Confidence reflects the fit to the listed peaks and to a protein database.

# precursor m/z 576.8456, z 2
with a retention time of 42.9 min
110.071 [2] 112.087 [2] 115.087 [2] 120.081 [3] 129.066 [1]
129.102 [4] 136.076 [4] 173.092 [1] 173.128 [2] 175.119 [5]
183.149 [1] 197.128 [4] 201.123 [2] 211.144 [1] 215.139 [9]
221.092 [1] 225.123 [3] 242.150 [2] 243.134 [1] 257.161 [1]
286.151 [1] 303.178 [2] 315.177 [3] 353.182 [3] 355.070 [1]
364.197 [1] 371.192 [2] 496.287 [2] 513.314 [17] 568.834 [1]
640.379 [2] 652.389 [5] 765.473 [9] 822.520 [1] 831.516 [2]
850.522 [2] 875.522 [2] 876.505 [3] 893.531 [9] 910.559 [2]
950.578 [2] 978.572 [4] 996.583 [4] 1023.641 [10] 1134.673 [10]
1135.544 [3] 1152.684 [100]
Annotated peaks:
y1: 175.119
y3: 303.178
y5: 513.314
y5++: 257.161
y8: 910.559
y9: 1023.641
b2: 243.134
b3: 371.192
b5: 640.379
b7: 850.522
b9: 978.572
y3-NH3: 286.151
y5-NH3: 496.287
y6-NH3: 652.389
y7-NH3: 765.473
y8-NH3: 893.531
b2-H2O: 225.123
b3-H2O: 353.182
a2: 215.139
a7: 822.520
a9: 950.578
precursor: 1152.684
LAG internal: 242.150
R-NH3 immonium: 112.087
Peptide call: ELQLRPLAGR
Match confidence: confident, 99%
Chemical formula: C50H89N17O14
Error: -0.7 ppm
Share of listed intensity explained: 77%
Bonds covered: 6 of 9
Protein match: SAYSvFN domain-containing protein 1 (SAYSD1, Q9NPB0)
Position in protein: 174-183
Taxon: Homo sapiens

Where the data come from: The biological source of the sample is Homo sapiens. Conditions of this sample: material: lung tumor tissue; clinical group: non-small cell lung carcinoma; extract: MHC class I immunoprecipitation (W6/32), eluted peptides. No protease step here; the peptides were measured undigested. Instrument of acquisition: orbitrap.